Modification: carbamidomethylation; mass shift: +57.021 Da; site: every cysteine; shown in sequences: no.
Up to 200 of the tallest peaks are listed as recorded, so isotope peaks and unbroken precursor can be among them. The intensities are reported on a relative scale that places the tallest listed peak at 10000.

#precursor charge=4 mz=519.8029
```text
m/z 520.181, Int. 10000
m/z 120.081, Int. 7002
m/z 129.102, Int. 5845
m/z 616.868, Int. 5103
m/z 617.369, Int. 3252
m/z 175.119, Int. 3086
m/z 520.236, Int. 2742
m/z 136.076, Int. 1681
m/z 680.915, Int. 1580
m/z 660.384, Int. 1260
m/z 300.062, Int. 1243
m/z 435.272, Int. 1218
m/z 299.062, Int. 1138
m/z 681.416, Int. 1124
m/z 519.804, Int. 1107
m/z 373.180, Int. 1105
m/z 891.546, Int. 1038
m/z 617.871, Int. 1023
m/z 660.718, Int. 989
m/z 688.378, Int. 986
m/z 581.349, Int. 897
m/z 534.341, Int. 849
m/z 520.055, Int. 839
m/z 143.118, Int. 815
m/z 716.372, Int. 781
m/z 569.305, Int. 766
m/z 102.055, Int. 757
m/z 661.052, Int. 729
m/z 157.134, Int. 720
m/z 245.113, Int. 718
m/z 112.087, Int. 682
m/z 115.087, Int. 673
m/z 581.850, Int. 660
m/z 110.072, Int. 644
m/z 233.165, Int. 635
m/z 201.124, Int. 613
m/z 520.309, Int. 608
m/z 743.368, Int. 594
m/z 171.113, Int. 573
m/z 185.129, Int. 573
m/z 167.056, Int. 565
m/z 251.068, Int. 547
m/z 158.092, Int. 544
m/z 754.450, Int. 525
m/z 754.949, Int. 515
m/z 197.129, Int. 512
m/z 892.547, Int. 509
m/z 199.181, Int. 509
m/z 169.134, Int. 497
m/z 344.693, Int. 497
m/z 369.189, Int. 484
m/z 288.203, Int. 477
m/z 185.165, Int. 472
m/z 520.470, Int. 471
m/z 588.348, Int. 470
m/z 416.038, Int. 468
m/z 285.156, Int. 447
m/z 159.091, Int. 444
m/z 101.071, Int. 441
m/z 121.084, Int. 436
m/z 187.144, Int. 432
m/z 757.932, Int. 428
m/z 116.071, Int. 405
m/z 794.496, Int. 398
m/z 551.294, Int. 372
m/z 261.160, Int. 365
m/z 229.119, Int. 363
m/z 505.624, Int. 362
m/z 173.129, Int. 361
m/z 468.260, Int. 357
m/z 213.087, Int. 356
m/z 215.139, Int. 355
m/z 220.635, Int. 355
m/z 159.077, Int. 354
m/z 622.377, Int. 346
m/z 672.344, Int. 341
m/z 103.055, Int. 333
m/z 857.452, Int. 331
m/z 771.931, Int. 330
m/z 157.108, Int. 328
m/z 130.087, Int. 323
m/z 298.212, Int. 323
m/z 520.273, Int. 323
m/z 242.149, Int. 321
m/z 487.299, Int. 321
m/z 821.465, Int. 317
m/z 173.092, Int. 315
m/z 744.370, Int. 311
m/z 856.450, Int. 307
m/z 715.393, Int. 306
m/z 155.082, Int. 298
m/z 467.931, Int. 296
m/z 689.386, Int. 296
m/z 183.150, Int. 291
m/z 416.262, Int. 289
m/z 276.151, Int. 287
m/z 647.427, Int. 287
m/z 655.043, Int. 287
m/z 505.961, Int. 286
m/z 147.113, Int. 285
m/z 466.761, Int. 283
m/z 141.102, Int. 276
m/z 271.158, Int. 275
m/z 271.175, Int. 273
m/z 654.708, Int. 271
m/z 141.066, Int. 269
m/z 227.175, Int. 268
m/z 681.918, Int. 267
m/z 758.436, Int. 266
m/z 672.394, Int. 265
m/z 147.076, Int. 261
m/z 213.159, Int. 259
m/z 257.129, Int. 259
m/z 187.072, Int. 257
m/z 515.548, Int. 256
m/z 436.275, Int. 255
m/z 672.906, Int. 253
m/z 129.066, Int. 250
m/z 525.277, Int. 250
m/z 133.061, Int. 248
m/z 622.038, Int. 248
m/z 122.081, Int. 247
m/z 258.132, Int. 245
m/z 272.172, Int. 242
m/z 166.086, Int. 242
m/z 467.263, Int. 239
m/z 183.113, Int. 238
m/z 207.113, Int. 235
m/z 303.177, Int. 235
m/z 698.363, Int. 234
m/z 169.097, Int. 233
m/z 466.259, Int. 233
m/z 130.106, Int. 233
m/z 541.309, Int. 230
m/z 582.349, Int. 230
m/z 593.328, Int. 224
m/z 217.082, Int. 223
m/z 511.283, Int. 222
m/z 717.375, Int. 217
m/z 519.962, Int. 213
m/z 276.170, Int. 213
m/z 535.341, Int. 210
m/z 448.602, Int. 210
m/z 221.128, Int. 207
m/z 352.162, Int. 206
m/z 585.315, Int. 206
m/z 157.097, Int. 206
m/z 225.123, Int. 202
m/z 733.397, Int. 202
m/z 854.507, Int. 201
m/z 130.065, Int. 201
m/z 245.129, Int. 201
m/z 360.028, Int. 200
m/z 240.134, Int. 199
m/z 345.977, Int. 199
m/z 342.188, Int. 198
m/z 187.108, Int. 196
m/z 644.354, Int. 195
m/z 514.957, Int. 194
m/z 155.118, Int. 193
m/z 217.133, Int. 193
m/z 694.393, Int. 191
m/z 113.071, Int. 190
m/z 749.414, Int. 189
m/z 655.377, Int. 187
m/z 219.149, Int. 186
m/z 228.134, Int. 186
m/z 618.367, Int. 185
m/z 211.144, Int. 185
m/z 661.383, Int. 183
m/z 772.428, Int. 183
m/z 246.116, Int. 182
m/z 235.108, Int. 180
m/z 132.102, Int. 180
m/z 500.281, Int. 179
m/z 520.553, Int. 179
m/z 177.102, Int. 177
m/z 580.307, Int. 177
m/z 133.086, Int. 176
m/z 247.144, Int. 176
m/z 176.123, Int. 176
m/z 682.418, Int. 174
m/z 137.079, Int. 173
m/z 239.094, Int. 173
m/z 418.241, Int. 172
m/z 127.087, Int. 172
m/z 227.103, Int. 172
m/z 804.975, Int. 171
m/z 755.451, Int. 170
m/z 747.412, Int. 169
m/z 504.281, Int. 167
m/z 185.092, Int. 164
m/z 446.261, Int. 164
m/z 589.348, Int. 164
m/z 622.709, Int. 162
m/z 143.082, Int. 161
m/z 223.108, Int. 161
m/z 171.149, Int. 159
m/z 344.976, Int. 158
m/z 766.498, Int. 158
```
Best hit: PN[Deamidated]RVTFKANRPFLVFIR - 99%
Mods: deamidation on N2
Formula: C98H154N28O22
Backbone bonds with an ion: 15 of 16
Organism: Homo sapiens
Neutral mass: 2075.182 Da
Explained peaks: [(112.09, "imm R-NH3"), (120.08, "imm F"), (121.08, "imm F M+1"), (157.11, "y1-H2O"), (158.09, "y1-NH3"), (173.13, "VT-CO internal"), (175.12, "y1"), (176.12, "y1 M+1"), (183.11, "VT-H2O internal"), (185.09, "a2"), (185.17, "LV-CO internal"), (201.12, "VT internal"), (213.09, "b2"), (213.16, "LV internal"), (217.13, "PF-CO internal"), (219.15, "VF-CO internal"), (233.17, "FL-CO internal"), (245.13, "PF internal"), (247.14, "VF internal"), (261.16, "FL internal"), (271.18, "y2-NH3"), (276.15, "b5-H2O^2+"), (276.17, "FK internal"), (285.16, "b5^2+"), (288.20, "y2"), (342.19, "ANR internal"), (352.16, "b3-NH3"), (369.19, "b3"), (418.24, "y3-NH3"), (435.27, "y3"), (436.28, "y3 M+1"), (468.26, "b4"), (514.96, "b13^3+"), (515.55, "prec-NH3^4+"), (519.80, "prec^4+"), (520.06, "prec^4+ M+1"), (534.34, "y4"), (535.34, "y4 M+1"), (541.31, "a5"), (551.29, "b5-H2O"), (569.31, "b5"), (581.35, "y9^2+"), (581.85, "y9^2+ M+1"), (582.35, "y9^2+ M+2"), (593.33, "b10^2+"), (616.87, "y10^2+"), (617.37, "y10^2+ M+1"), (617.87, "y10^2+ M+2"), (618.37, "y10^2+ M+3"), (622.04, "y15^3+"), (622.38, "y15^3+ M+1"), (622.71, "y15^3+ M+2"), (647.43, "y5"), (660.38, "y16^3+"), (660.72, "y16^3+ M+1"), (661.05, "y16^3+ M+2"), (661.38, "y16^3+ M+3"), (680.92, "y11^2+"), (681.42, "y11^2+ M+1"), (681.92, "y11^2+ M+2"), (682.42, "y11^2+ M+3"), (688.38, "a6"), (689.39, "a6 M+1"), (698.36, "b6-H2O"), (715.39, "b12^2+"), (716.37, "b6"), (717.38, "b6 M+1"), (754.45, "y12^2+"), (754.95, "y12^2+ M+1"), (755.45, "y12^2+ M+2"), (771.93, "b13^2+"), (772.43, "b13^2+ M+1"), (794.50, "y6"), (804.98, "y13^2+"), (821.47, "b14^2+"), (854.51, "y14^2+"), (891.55, "y7"), (892.55, "y7 M+1")]

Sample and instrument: Sample species: Homo sapiens. Recorded for this sample: method: Q Exactive, nanoUPLC C18, data-dependent MS/MS; material: archaeological dental calculus; extract: FASP tryptic peptides. The peptide ions were fragmented by HCD.